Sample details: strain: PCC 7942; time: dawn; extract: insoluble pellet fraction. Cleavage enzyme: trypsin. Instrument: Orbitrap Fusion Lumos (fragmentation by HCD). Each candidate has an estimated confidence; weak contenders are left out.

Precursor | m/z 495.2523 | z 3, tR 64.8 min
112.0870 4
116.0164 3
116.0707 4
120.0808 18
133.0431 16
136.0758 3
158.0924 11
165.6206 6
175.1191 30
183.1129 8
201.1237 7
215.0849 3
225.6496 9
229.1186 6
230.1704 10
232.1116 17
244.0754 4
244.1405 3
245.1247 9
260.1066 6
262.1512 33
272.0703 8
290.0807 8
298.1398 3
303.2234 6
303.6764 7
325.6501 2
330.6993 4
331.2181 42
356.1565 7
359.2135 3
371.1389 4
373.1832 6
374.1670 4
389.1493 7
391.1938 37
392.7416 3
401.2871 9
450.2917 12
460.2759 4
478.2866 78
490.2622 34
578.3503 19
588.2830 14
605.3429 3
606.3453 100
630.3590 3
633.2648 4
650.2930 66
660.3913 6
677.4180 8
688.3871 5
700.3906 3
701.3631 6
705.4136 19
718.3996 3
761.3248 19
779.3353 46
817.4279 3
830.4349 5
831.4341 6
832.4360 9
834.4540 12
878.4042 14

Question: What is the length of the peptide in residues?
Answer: 10 residues.

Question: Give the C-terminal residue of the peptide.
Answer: Arginine, written R.

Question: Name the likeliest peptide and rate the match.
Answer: [TMT6plex]-TFQVEC[Carbamidomethyl]VESR
Certainty: secure, 99%
Close rivals: none found

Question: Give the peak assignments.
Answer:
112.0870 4 Imm-R-NH3
116.0164 3 none
116.0707 4 none
120.0808 18 Imm-F
133.0431 16 Imm-C(cam)
136.0758 3 none
158.0924 11 y1-NH3
165.6206 6 none
175.1191 30 y1
183.1129 8 none
201.1237 7 internal VE-CO
215.0849 3 none
225.6496 9 none
229.1186 6 internal VE
230.1704 10 intact tag
232.1116 17 internal C[Carbamidomethyl]V-CO
244.0754 4 none
244.1405 3 y2-H2O
245.1247 9 y2-NH3
260.1066 6 internal C[Carbamidomethyl]V
262.1512 33 y2
272.0703 8 internal EC[Carbamidomethyl]-H2O
290.0807 8 internal EC[Carbamidomethyl]
298.1398 3 none
303.2234 6 a1
303.6764 7 none
325.6501 2 y5++
330.6993 4 none
331.2181 42 b1
356.1565 7 none
359.2135 3 none
371.1389 4 internal VEC[Carbamidomethyl]-H2O
373.1832 6 y3-H2O
374.1670 4 y3-NH3
389.1493 7 internal VEC[Carbamidomethyl]
391.1938 37 y3
392.7416 3 none
401.2871 9 none
450.2917 12 a2
460.2759 4 b2-H2O
478.2866 78 b2
490.2622 34 y4
578.3503 19 a3
588.2830 14 none
605.3429 3 none
606.3453 100 b3
630.3590 3 none
633.2648 4 y5-NH3
650.2930 66 y5
660.3913 6 none
677.4180 8 a4
688.3871 5 b4-NH3
700.3906 3 none
701.3631 6 none
705.4136 19 b4
718.3996 3 none
761.3248 19 y6-H2O
779.3353 46 y6
817.4279 3 b5-NH3
830.4349 5 none
831.4341 6 none
832.4360 9 none
834.4540 12 b5
878.4042 14 y7
Likely also present: [TMT6plex]-EGGDILR (2+), giving y3 401.29 | b4 588.28 | y6 630.36 | b5 701.36